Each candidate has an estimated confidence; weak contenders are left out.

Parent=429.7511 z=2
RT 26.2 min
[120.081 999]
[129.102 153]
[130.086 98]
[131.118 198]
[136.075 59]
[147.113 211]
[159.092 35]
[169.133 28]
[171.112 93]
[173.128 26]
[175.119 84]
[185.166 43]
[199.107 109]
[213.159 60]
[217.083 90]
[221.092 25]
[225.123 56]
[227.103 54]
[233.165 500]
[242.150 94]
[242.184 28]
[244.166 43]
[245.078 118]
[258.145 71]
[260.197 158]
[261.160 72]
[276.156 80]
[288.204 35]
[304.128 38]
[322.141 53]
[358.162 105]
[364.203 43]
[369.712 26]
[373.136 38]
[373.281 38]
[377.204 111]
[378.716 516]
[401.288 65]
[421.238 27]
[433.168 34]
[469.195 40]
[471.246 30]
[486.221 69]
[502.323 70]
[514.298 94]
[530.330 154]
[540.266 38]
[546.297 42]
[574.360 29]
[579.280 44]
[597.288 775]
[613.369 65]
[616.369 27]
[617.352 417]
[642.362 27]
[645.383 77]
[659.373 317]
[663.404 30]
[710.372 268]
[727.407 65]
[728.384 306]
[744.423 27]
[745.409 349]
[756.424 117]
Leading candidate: LQN[Deamidated]EILK (80%) or LQDLELK (20%)
Fragment assignments (first sequence):
- y5, 617.352
- y6, 745.409
- y6-NH3, 728.384
- y1, 147.113
- y2, 260.197
- y1-H2O, 129.102
- internal-N[Deamidated]EI, 358.162
- y1-NH3, 130.086
- b2, 242.150
- y4, 502.323
- b4, 486.221
- b2-NH3, 225.123
- y6-H2O(2+), 364.203
- b4-NH3, 469.195
- internal-QN[Deamidated]E, 373.136
- y3, 373.281
- internal-N[Deamidated]EIL, 471.246
- precursor-NH3(2+), 421.238

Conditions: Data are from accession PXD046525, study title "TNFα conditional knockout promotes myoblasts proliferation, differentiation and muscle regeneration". In terms of species, the sample is from Mus musculus. The proteins underwent trypsin digestion. Mass spectrometer: Orbitrap Exploris 480. Fragmentation method: HCD.